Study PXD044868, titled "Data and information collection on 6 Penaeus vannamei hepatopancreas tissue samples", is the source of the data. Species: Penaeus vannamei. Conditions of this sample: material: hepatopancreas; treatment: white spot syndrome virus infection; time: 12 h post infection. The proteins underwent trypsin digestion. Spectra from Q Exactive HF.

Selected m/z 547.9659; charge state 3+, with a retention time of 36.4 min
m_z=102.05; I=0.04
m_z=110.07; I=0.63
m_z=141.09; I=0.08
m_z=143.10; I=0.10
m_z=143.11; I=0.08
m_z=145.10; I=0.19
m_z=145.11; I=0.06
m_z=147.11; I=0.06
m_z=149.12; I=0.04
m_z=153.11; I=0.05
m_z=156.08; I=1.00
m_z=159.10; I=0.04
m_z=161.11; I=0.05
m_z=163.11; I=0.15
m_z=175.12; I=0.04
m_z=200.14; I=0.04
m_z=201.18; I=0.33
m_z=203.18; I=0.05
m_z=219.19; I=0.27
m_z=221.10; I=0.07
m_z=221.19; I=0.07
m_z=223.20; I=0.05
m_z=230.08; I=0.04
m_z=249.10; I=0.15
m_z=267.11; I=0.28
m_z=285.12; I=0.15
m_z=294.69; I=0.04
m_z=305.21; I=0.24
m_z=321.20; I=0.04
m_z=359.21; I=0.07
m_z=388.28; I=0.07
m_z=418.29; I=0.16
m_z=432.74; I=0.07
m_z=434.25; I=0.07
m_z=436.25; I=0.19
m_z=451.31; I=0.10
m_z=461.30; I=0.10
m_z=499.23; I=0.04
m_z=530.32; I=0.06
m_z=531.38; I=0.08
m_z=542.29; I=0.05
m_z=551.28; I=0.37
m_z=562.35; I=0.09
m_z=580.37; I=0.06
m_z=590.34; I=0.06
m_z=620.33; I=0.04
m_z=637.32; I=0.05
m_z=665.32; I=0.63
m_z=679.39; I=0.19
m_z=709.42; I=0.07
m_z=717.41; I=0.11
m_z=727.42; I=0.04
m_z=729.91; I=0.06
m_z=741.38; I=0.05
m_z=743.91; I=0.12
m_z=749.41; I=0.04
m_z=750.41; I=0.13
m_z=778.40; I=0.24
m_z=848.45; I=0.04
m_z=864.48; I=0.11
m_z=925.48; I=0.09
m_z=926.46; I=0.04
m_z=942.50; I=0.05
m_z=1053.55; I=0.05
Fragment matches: 156.08 y1; 665.32 b3; 110.07 immonium H; 551.28 b2; 267.11 y2-H2O; 778.40 b4; 305.21 cleaved tag; 679.39 b6++; 436.25 b1; 285.12 y2; 750.41 a4; 743.91 b7++; 864.48 y4; 717.41 y3; 925.48 b5; 562.35 int(K[iTRAQ8plex]E); 432.74 y4++; 709.42 int(FK[iTRAQ8plex]E); 359.21 y3++; 542.29 precursor-NH3+++; 637.32 a3; 230.08 int(DN); 102.05 immonium E
Best hit: [iTRAQ8plex]-MDNIFK[iTRAQ8plex]EH
P(correct): 99%
Modified residues: an iTRAQ 8-plex tag on the N-terminus and an iTRAQ 8-plex tag on K6
Molecular formula: C59[13C]14H116N18[15N]2O20S
Calculated mass: 1640.8806 Da
Error: -2.9 ppm
Explained intensity: 60%
Bond coverage: 7 of 7